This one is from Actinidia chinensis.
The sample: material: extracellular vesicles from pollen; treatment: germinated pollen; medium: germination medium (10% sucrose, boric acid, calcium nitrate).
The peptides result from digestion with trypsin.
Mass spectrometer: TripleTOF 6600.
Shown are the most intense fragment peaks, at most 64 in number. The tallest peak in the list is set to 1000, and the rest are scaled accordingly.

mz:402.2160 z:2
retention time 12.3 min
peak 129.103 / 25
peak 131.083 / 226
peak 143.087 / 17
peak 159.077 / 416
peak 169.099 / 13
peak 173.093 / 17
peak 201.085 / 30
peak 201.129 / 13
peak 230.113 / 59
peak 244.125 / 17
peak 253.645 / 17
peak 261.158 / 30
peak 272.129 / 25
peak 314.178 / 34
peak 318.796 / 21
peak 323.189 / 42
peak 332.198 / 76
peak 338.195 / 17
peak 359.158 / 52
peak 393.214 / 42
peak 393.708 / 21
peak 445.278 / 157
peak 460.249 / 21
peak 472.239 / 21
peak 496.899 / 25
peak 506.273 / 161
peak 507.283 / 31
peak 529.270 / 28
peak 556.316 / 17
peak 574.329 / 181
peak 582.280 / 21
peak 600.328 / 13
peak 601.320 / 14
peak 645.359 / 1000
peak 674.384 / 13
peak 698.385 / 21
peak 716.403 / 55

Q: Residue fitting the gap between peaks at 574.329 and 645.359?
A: The residue matching the gap of 71.030 is alanine (A), residue mass 71.037.

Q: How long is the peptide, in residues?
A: The peptide has 8 residues.

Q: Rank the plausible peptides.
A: SAAEIANK
Conf.: confident, 99%
Competing matches: none in contention

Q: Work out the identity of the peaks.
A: 129.10 (y1-H2O); 131.08 (a2); 159.08 (b2); 230.11 (b3); 244.13 (y2-NH3); 261.16 (y2); 314.18 (y6-H2O^2); 332.20 (y3); 359.16 (b4); 393.21 (parent-H2O^2); 393.71 (parent-NH3^2); 445.28 (y4); 472.24 (b5); 556.32 (y5-H2O); 574.33 (y5); 645.36 (y6); 698.39 (y7-H2O); 716.40 (y7)

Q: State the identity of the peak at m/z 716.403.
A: Ion y7 is the peak at m/z 716.403: the last 7 residues (AAEIANK), charge 1+.

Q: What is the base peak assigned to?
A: The peak at m/z 645.359 comes from y6, that is, the last 6 residues (AEIANK), charge 1+.

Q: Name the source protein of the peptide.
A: ERBB-3 BINDING PROTEIN 1 (CEY00_Acc02997, A0A2R6RRQ1), residues 24 to 31.

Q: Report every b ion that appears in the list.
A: b2, b3, b4 and b5.